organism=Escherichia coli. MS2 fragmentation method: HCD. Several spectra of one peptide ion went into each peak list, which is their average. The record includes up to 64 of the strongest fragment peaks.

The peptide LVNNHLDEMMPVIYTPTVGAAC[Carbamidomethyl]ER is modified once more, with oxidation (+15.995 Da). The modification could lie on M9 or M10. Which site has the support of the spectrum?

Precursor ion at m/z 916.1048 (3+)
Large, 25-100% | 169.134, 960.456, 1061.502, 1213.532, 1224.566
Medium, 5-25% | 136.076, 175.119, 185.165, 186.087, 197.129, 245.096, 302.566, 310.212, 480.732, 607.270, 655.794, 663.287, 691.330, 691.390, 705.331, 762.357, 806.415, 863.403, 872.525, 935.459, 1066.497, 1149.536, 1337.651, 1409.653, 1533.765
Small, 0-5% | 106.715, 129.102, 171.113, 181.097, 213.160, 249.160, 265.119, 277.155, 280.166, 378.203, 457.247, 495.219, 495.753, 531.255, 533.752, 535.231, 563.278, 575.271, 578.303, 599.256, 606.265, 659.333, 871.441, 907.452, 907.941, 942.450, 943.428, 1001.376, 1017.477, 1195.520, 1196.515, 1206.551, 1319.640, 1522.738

The evidence from b9^2 at 533.752 and b9 at 1066.497 fits M10 and not M9. The answer is M10, corresponding to LVNNHLDEMM[Oxidation]PVIYTPTVGAAC[Carbamidomethyl]ER.

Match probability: 99%
Assignments: 136.076 = immonium Y | 169.134 = int PV-CO | 175.119 = y1 | 185.165 = a2 | 197.129 = int PV | 213.160 = b2 | 245.096 = int M[Oxidation]P | 249.160 = int IY-CO | 265.119 = int YT | 277.155 = int IY | 310.212 = int PVI | 378.203 = int IYT | 457.247 = int M[Oxidation]PVI | 480.732 = y9^2 | 495.219 = int HLDE | 531.255 = y10^2 | 533.752 = b9^2 | 535.231 = y4 | 578.303 = b5 | 606.265 = y5 | 607.270 = b10^2 | 655.794 = b11^2 | 663.287 = y6 | 691.390 = b6 | 705.331 = b12^2 | 762.357 = y7 | 806.415 = b7 | 863.403 = y8 | 907.452 = a8 | 935.459 = b8 | 942.450 = b16^2 | 943.428 = y9-NH3 | 960.456 = y9 | 1061.502 = y10 | 1066.497 = b9 | 1149.536 = b10-CH4SO | 1195.520 = b10-H2O | 1196.515 = b10-NH3 | 1206.551 = y11-H2O | 1213.532 = b10 | 1224.566 = y11 | 1319.640 = y12-H2O | 1337.651 = y12 | 1409.653 = b12 | 1522.738 = b13 | 1533.765 = y14